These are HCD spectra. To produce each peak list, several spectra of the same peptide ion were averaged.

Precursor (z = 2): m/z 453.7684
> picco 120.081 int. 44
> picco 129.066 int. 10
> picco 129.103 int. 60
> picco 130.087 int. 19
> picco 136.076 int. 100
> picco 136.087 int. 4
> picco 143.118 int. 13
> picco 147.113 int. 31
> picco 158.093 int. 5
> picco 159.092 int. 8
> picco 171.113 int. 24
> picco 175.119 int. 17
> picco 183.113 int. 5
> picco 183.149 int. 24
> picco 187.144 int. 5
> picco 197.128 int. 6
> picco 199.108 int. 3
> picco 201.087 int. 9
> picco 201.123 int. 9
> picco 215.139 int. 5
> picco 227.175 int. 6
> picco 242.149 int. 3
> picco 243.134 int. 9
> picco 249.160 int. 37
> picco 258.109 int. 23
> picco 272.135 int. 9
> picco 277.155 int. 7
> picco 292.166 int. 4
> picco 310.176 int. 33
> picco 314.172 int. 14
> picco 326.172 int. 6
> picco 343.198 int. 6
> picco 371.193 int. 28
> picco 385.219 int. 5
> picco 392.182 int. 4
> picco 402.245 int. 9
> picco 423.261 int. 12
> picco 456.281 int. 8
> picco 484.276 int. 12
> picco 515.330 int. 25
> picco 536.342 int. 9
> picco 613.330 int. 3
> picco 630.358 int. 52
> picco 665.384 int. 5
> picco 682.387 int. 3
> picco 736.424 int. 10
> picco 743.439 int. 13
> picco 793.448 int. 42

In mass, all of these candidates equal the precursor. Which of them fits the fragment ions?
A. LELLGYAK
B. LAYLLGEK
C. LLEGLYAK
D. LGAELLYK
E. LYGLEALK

Answer D: LGAELLYK. Ion types: b and y; matched: 3 for A, 2 for B, 3 for C, 11 for D and 4 for E.

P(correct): 99%
Assignments: Imm-Y 136.076 | y1-H2O 129.103 | y7 793.448 | LY-CO internal 249.160 | y2 310.176 | y1 147.113 | b4 371.193 | b2 171.113 | GAE internal 258.109 | y1-NH3 130.087 | AEL internal 314.172 | a2 143.118 | b5 484.276 | y3 423.261 | y6 736.424 | GA internal 129.066 | y4 536.342 | EL internal 243.134 | AE internal 201.087 | a5 456.281 | LY internal 277.155 | a4 343.198 | LL internal 227.175 | EL-CO internal 215.139 | y5 665.384 | y2-H2O 292.166 | b3 242.149